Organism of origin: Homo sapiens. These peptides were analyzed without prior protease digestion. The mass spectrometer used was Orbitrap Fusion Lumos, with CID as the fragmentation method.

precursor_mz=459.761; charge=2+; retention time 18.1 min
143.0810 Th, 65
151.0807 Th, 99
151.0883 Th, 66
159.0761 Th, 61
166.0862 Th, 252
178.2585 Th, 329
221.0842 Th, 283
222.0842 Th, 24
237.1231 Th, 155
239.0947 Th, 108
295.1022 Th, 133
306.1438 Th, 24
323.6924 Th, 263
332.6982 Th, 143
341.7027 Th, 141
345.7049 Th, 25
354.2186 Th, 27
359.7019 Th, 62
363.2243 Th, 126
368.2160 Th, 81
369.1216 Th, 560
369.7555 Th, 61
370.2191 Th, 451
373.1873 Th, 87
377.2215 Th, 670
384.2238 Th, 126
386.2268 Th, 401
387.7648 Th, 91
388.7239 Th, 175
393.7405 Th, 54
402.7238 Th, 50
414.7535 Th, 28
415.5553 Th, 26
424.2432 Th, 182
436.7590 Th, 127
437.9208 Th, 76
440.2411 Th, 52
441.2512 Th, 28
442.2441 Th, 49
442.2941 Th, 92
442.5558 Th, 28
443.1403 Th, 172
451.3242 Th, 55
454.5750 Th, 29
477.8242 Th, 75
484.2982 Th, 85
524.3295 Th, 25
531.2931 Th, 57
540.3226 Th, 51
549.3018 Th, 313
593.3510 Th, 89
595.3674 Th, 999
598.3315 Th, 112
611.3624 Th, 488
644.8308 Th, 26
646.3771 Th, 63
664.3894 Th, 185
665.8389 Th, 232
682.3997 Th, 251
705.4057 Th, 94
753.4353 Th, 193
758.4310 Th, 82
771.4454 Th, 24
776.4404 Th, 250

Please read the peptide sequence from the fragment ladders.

Precursor m/z 459.761 at 2+ works out to 917.507 Da neutral mass.

Take water plus a proton (19.018) as the start and read the y series from the C-terminus:
y1 166.0862: +147.0684 = F
y2 237.1231: +71.0369 = A
y(n) 549.3018: +312.1787 = a gap, left open
y(n) 705.4057: +156.1039 = R
y(n) 776.4404: +71.0347 = A
Step from the final y ion to the whole peptide (MH+): 142.07 = a mass that would fit A + A

From the N-terminus, the b series, with one proton (1.007) as its origin:
b2 143.0810: +142.0737 = a mass that would fit A + A
b4 370.2191: +227.1381 = a gap, perhaps A + R, or L/I + N, or Q + V
b6 595.3674: +225.1483 = a gap, perhaps K + P
b7 682.3997: +87.0323 = S
b8 753.4353: +71.0356 = A
From the end of the b ladder to the whole peptide (MH+, less water): 147.07 = F

These singly charged ions give only part of the sequence: (142.0737 Da)AR(225.1483 Da)SAF.

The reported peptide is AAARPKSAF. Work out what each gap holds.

The gap of 142.0737 is AA, calculated 142.074.
The gap of 225.1483 is PK, calculated 225.148.
Its calculated mass is 917.508 Da, and the precursor gives 917.507.

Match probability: 99%
Annotated peaks:
  595.3674 b6
  377.2215 b8 2+
  370.2191 b4
  549.3018 y5
  166.0862 y1
  682.3997 b7
  776.4404 y7
  753.4353 b8
  664.3894 b7-H2O
  424.2432 y8 2+
  388.7239 y7 2+
  237.1231 y2
  332.6982 b7-H2O 2+
  341.7027 b7 2+
  384.2238 internal PKSA
  705.4057 y6
  758.4310 y7-H2O
  368.2160 b8-H2O 2+
  143.0810 b2
  159.0761 internal SA
  531.2931 y5-H2O
  306.1438 y3-H2O